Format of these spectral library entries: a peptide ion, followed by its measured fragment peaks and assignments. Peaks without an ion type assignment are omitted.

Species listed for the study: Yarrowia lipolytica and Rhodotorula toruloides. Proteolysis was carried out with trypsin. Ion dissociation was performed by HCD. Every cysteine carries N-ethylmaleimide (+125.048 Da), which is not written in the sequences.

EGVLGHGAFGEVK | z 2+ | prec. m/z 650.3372
mz: 110.070, height: 213, ion: H immonium
mz: 120.080, height: 177, ion: F immonium
mz: 129.101, height: 252, ion: y1-H2O
mz: 130.085, height: 158, ion: y1-NH3
mz: 147.112, height: 336, ion: y1
mz: 169.058, height: 84, ion: b2-H2O
mz: 187.070, height: 192, ion: b2
mz: 246.181, height: 349, ion: y2
mz: 286.139, height: 331, ion: b3
mz: 422.722, height: 98, ion: y8^2+
mz: 432.245, height: 63, ion: y4
mz: 451.229, height: 120, ion: y9^2+
mz: 507.771, height: 398, ion: y10^2+
mz: 593.307, height: 112, ion: b6
mz: 632.314, height: 144, ion: b7-H2O
mz: 641.331, height: 1000, ion: parent-H2O^2+
mz: 703.352, height: 76, ion: b8-H2O
mz: 707.372, height: 326, ion: y7
mz: 721.361, height: 93, ion: b8
mz: 844.424, height: 177, ion: y8
mz: 868.430, height: 95, ion: b9
mz: 901.451, height: 610, ion: y9
mz: 1014.535, height: 218, ion: y10
mz: 1054.492, height: 298, ion: b11
ID confidence: confident, 99%

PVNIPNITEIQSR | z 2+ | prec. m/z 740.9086
mz: 169.133, height: 93, ion: a2
mz: 197.128, height: 67, ion: b2
mz: 200.139, height: 38, ion: internal NI-CO
mz: 212.103, height: 11, ion: internal PN
mz: 214.118, height: 13, ion: internal VN
mz: 228.134, height: 11, ion: internal NI
mz: 311.171, height: 381, ion: b3
mz: 325.187, height: 10, ion: internal NIP
mz: 396.260, height: 164, ion: a4
mz: 407.230, height: 18, ion: b4-NH3
mz: 424.255, height: 177, ion: b4
mz: 503.294, height: 19, ion: y4
mz: 529.286, height: 53, ion: y9^2+
mz: 585.829, height: 11, ion: y10^2+
mz: 732.395, height: 28, ion: parent-NH3^2+
mz: 733.385, height: 48, ion: y6
mz: 748.437, height: 11, ion: b7
mz: 846.465, height: 17, ion: y7
mz: 960.509, height: 32, ion: y8
mz: 1040.536, height: 16, ion: y9-NH3
mz: 1057.560, height: 1000, ion: y9
mz: 1170.640, height: 53, ion: y10
mz: 1284.685, height: 135, ion: y11
ID confidence: confident, 99%

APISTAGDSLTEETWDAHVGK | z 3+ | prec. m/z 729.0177
mz: 110.071, height: 655, ion: H immonium
mz: 129.102, height: 192, ion: y1-H2O
mz: 141.102, height: 503, ion: a2
mz: 169.097, height: 597, ion: b2
mz: 204.135, height: 442, ion: y2
mz: 457.227, height: 282, ion: y8^2+
mz: 511.299, height: 412, ion: y5
mz: 782.371, height: 330, ion: b9-H2O
mz: 812.410, height: 620, ion: y7
mz: 913.462, height: 1000, ion: b10
mz: 943.441, height: 379, ion: y18-H2O^2+
mz: 952.439, height: 471, ion: y18^2+
mz: 996.514, height: 295, ion: b11-H2O
mz: 1042.501, height: 409, ion: y9
mz: 1057.513, height: 336, ion: y20^2+
mz: 1171.550, height: 475, ion: y10
mz: 1272.587, height: 600, ion: b13
ID confidence: confident, 99%